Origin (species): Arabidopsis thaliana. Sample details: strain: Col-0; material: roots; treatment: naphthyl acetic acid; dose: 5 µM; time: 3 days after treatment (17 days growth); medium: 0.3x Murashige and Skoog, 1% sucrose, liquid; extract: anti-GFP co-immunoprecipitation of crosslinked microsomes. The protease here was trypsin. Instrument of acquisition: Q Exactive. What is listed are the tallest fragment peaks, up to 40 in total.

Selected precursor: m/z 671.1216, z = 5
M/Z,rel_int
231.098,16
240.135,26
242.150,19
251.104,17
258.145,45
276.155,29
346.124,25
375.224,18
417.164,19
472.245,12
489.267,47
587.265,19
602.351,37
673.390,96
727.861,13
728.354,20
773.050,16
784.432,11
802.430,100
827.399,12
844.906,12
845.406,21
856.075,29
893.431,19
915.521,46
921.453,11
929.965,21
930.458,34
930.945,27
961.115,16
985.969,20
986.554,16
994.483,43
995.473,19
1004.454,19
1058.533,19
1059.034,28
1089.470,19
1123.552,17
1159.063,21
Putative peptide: AVATEDAQSYAEKEGLSFIETSALEALNVEK, carrying a calcium ion in place of two protons (+37.947 Da) at an undetermined site
Chance of being right: 0.90
Other possibilities: none
Assigned peaks: 231.10 int. TE, 242.15 b3, 251.10 int. SY, 258.15 y2-H2O, 276.16 y2, 346.12 int. TED, 375.22 y3, 417.16 int. ATED, 472.25 b5, 489.27 y4, 587.27 b6, 602.35 y5, 673.39 y6, 727.86 y13++, 784.43 y7-H2O, 802.43 y7, 844.91 y15++, 845.41 y15++ iso1, 856.08 y23+++, 915.52 y8, 921.45 y17-NH3++, 929.97 y17++, 985.97 y18-NH3++, 986.55 y9, 994.48 y18++, 1058.53 y19++, 1059.03 y19++ iso1, 1089.47 b20++